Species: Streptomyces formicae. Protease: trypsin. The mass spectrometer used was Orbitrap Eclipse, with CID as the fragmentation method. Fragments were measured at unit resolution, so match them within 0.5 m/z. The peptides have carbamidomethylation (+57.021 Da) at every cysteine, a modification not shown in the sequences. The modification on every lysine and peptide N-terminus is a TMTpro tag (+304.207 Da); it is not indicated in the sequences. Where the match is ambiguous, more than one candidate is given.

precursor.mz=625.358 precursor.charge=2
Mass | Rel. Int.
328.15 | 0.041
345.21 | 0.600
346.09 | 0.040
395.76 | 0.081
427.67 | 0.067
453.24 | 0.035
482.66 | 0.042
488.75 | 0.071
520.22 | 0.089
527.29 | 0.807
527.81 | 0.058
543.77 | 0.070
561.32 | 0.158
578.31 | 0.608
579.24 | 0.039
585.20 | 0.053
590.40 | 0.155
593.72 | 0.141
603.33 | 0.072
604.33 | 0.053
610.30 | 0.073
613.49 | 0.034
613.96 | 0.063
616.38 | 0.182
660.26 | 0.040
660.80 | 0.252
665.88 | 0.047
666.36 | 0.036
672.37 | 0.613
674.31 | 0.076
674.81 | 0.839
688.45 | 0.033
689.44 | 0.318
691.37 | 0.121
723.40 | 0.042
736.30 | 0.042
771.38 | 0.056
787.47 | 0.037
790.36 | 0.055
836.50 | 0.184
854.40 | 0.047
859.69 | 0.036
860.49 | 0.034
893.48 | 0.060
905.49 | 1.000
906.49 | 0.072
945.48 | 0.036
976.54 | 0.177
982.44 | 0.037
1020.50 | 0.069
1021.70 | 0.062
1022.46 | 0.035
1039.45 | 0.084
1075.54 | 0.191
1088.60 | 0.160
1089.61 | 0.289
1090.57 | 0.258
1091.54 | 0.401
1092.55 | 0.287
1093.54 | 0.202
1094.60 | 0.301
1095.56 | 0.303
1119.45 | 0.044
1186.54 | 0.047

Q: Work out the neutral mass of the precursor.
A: Result 1248.701 Da; calc: (m/z − 1.00728) × 2.

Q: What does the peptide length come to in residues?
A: It has 9 residues.

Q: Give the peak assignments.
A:
905.49 b6
672.37 y6
578.31 b3
345.21 y3
1075.54 b8
616.38 parent-H2O++
976.54 b7
561.32 b3-NH3
691.37 b4
906.49 b6 iso1
790.36 b5
579.24 b3 iso1
787.47 y7

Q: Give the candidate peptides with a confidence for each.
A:
* GTDLVDAVR: 99%

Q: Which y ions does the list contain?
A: y3, y6 and y7.